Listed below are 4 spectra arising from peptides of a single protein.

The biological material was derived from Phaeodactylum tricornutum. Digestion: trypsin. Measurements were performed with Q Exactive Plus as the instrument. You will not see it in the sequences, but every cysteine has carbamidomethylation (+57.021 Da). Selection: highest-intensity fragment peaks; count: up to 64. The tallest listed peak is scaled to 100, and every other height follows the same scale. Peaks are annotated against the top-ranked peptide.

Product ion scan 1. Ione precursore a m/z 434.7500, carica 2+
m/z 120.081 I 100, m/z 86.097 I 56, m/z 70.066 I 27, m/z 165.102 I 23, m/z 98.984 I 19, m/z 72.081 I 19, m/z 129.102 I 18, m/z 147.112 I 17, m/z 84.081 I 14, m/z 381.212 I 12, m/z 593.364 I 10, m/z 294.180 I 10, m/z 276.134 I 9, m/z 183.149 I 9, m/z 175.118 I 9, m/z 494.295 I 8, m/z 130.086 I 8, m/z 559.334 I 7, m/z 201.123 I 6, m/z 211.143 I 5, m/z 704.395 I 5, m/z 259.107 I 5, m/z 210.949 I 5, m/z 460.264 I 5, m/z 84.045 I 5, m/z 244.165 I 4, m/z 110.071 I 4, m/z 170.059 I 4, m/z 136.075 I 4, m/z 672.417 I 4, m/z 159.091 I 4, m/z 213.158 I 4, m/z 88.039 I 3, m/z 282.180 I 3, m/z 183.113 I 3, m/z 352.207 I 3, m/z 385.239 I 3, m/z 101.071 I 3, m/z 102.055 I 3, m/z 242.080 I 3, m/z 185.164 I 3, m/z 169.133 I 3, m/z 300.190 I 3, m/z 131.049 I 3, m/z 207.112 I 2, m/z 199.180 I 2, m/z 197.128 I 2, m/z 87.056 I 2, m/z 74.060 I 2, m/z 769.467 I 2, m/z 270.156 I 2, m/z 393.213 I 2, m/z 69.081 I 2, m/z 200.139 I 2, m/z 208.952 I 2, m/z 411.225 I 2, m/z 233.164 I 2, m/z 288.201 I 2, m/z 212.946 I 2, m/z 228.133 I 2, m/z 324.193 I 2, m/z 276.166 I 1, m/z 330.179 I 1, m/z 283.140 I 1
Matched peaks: [(120.081, "imm. F"), (86.097, "imm. L/I"), (72.081, "imm. V"), (129.102, "y1-H2O"), (147.112, "y1"), (84.081, "imm. K-NH3"), (381.212, "y3"), (593.364, "y5"), (294.180, "y2"), (276.134, "b2"), (494.295, "y4"), (130.086, "y1-NH3"), (201.123, "int(LS)"), (704.395, "y6-NH3"), (259.107, "b2-NH3"), (84.045, "imm. Q-NH3"), (213.158, "int(VL)"), (282.180, "int(VLS-H2O)"), (183.113, "int(LS-H2O)"), (352.207, "y6-H2O++"), (101.071, "imm. Q"), (185.164, "int(VL-CO)"), (300.190, "int(VLS)"), (200.139, "int(QV-CO)"), (228.133, "int(QV)")]
Suggested sequence: FQVLSFK 99%
Probably co-isolated: VPLVWVR (2+, m/z 434.77): y1 175.118, b2 197.128, y3 460.264, y4 559.334, y5 672.417, y6 769.467

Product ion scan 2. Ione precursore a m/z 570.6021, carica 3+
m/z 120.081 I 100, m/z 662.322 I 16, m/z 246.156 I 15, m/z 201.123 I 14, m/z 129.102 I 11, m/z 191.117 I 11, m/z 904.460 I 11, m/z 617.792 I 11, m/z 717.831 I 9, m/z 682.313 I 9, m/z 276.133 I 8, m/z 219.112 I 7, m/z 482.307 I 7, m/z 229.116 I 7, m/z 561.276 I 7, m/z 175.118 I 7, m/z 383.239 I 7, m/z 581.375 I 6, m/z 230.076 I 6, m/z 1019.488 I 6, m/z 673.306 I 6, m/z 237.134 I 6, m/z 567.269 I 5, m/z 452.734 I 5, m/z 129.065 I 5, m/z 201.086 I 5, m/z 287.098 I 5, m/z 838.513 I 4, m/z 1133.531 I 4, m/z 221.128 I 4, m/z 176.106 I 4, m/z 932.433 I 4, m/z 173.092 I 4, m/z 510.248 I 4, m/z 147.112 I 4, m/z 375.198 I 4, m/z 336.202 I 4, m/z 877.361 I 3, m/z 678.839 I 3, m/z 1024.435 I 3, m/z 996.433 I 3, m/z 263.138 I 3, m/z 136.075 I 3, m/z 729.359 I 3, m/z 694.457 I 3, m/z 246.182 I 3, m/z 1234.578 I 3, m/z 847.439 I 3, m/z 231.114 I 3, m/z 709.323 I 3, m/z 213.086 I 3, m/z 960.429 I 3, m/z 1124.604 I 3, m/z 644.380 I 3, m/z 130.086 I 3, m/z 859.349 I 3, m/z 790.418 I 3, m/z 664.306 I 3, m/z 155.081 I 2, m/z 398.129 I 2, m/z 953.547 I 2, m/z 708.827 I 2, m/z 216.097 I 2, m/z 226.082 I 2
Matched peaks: [(120.081, "imm. F"), (662.322, "y5"), (246.156, "y2"), (191.117, "int(AF-CO)"), (904.460, "y8"), (617.792, "y11++"), (717.831, "y13++"), (682.313, "y12++"), (276.133, "b3"), (219.112, "int(AF)"), (561.276, "y4"), (175.118, "y1"), (230.076, "int(ND)"), (1019.488, "y9"), (567.269, "y10++"), (452.734, "y8++"), (129.065, "b2"), (201.086, "int(AE)"), (287.098, "int(NDG)"), (1133.531, "y10"), (173.092, "int(AE-CO)"), (510.248, "y9++"), (375.198, "y3"), (1234.578, "y11"), (847.439, "y7"), (709.323, "y13-NH3++"), (790.418, "y6"), (708.827, "y13-H2O++"), (216.097, "int(TN)")]
Suggested sequence: GAFAETNDGGKTWEAR 99%
Probably co-isolated: VENDGAGNDGSLVVHVK (3+, m/z 570.62): y1 147.112, b2 229.116, y2 246.182, y3 383.239, y4 482.307, y5 581.375, y6 694.457, y8 838.513, y11 1124.604

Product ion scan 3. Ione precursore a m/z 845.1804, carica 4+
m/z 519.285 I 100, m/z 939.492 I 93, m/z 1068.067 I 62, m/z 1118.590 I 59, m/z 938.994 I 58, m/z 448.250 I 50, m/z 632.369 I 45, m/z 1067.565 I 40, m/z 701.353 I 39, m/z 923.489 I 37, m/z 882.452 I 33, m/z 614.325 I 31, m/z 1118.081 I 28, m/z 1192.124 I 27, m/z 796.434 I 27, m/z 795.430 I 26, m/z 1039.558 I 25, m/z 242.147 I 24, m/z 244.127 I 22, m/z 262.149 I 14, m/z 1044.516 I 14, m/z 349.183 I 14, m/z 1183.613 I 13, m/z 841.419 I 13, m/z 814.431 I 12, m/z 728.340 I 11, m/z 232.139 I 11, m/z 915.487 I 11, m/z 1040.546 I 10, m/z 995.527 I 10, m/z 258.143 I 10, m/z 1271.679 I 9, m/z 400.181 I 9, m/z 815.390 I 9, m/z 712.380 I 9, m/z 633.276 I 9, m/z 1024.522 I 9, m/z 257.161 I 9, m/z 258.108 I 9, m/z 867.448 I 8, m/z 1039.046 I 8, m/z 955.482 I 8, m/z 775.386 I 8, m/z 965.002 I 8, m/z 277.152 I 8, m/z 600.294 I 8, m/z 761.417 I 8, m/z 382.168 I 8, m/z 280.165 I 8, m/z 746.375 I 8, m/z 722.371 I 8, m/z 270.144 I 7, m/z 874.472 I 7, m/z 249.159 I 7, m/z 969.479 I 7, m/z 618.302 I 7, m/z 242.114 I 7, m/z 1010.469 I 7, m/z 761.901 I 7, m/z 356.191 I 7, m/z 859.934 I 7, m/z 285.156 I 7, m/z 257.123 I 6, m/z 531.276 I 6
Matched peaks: [(519.285, "y5"), (939.492, "y17++ M+1"), (1068.067, "y20++ M+1"), (1118.590, "y21++ M+1"), (938.994, "y17++"), (448.250, "y4"), (632.369, "y6"), (1067.565, "y20++"), (923.489, "y9"), (882.452, "y16++"), (1118.081, "y21++"), (796.434, "y7 M+1"), (795.430, "y7"), (242.147, "int(LGA)"), (244.127, "int(SGV)"), (262.149, "y2"), (349.183, "y3"), (728.340, "b9-H2O"), (995.527, "y18++"), (258.143, "int(GSI)"), (815.390, "b10-H2O"), (1039.046, "y19++"), (277.152, "int(YL)"), (600.294, "b7-H2O"), (746.375, "b9"), (270.144, "b3-H2O"), (249.159, "int(YL-CO)"), (618.302, "b7"), (356.191, "int(INQ)"), (531.276, "b6")]
Suggested sequence: ISSSGVSGASYFTGSIINQVRDDLGAYLAVSSR 99%

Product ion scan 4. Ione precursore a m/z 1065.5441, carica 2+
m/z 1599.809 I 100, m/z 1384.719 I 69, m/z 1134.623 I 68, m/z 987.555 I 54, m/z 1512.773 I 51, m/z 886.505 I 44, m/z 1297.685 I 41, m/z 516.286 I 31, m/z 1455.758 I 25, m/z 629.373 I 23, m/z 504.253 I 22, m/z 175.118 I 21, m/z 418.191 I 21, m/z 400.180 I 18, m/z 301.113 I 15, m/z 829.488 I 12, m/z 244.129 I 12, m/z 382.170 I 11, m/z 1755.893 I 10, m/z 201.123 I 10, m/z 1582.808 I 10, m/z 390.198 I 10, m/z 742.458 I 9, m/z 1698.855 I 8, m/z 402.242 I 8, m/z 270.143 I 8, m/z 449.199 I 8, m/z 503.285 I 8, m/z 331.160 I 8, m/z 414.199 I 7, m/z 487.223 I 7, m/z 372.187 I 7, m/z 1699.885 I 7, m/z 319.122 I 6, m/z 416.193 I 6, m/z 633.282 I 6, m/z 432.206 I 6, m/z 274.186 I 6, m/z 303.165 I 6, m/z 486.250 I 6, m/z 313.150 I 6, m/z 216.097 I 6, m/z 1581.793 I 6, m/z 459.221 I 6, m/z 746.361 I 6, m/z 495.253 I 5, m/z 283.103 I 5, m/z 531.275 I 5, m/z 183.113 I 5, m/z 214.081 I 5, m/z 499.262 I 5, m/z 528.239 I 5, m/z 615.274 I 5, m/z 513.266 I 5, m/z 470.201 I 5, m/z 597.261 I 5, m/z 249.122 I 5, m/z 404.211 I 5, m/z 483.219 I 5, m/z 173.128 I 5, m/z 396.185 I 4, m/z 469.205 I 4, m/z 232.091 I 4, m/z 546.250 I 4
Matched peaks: [(1599.809, "y15"), (1384.719, "y12"), (1134.623, "y10"), (987.555, "y9"), (1512.773, "y14"), (886.505, "y8"), (1297.685, "y11"), (516.286, "y4"), (1455.758, "y13"), (629.373, "y5"), (175.118, "y1"), (829.488, "y7"), (244.129, "int(SGV)"), (1755.893, "y17"), (201.123, "b2"), (1582.808, "y15-H2O M+1"), (742.458, "y6"), (402.242, "y3"), (270.143, "b3-H2O"), (331.160, "int(SSGV)"), (414.199, "b5-H2O"), (319.122, "int(SSSG)"), (432.206, "b5"), (274.186, "y2"), (216.097, "int(SGA)"), (1581.793, "y15-H2O"), (746.361, "b9"), (531.275, "b6"), (183.113, "b2-H2O"), (214.081, "int(SSG-H2O)"), (499.262, "y4-NH3"), (513.266, "b6-H2O"), (249.122, "int(FT)"), (404.211, "a5"), (173.128, "a2"), (469.205, "int(ASYF)"), (232.091, "int(SSG)")]
Suggested sequence: ISSSGVSGASYFTGSIINQVR 99%

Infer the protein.
Photosynthesis system II assembly factor Ycf48/Hcf136-like domain-containing protein (PTTT1_LOCUS40653, A0A8J9SFF9).

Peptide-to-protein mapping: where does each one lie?
GAFAETNDGGKTWEAR (113-128), FQVLSFK (143-149), ISSSGVSGASYFTGSIINQVR (230-250), ISSSGVSGASYFTGSIINQVRDDLGAYLAVSSR (230-262).

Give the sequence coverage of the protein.
The peptides include 56 of the 408 residues of the protein (14%).